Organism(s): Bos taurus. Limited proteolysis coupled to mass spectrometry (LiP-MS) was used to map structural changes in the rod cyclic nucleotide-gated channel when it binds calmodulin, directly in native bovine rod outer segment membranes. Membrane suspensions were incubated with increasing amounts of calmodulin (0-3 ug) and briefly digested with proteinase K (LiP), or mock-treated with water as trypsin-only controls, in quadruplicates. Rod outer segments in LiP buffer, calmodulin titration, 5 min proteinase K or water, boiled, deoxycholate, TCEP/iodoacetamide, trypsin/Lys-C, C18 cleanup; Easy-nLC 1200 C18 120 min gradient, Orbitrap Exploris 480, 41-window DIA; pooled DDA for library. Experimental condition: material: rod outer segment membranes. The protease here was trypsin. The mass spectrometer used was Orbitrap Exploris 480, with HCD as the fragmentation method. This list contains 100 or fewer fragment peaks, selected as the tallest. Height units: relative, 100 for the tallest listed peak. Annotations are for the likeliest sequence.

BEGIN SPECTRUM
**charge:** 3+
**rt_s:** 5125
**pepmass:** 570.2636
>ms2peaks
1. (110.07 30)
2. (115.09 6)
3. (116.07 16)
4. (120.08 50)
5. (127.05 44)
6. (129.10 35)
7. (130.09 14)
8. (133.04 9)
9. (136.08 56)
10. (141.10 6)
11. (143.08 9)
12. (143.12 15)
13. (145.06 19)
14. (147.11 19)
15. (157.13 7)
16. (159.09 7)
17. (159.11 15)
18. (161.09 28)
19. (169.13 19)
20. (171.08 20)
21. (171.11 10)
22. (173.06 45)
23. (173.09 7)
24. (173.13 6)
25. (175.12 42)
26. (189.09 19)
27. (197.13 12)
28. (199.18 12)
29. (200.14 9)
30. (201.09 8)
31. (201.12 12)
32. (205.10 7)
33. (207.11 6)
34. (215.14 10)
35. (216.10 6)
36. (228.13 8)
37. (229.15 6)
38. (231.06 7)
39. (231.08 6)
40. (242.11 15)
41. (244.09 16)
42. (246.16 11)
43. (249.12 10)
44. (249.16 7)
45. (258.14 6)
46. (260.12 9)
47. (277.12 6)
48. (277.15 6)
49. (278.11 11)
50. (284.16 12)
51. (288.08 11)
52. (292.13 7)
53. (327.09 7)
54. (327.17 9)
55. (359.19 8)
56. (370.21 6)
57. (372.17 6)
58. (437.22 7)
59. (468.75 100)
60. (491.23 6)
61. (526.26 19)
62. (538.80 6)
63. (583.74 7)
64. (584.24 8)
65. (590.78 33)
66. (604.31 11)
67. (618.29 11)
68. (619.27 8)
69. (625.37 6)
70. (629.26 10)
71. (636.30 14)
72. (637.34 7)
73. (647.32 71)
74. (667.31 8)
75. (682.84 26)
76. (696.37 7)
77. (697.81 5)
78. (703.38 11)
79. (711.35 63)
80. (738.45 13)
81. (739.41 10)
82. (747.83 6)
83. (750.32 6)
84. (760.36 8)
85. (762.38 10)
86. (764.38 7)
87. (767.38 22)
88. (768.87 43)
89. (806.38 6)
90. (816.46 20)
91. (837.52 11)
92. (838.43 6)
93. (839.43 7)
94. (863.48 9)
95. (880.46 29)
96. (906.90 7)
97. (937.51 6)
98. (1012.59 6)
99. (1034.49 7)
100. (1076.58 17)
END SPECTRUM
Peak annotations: 120.08 (imm F) | 145.06 (a2) | 173.06 (b2) | 175.12 (y1) | 244.09 (int(DGA)) | 288.08 (b3) | 327.09 (b4-H2O) | 437.22 (y3) | 468.75 (y7²⁺) | 526.26 (y8²⁺) | 590.78 (y9²⁺) | 647.32 (y10²⁺) | 667.31 (y5) | 682.84 (y11²⁺) | 711.35 (y12²⁺) | 760.36 (y13-NH3²⁺) | 768.87 (y13²⁺) | 806.38 (y6-NH3) | 1034.49 (y8-NH3)
Call: GDDGALEDIRTEFDR (prob. 99%)
Mods: none; Formula: C70H109N21O29; Monoisotopic mass: 1707.7700 Da; Intensity explained: 38%; Cleavages seen: 10 of 14; Peptide ends: one end was not made by the enzyme; Stretches of unproven order: G1-D2, I9-R10, T11-E12, F13-D14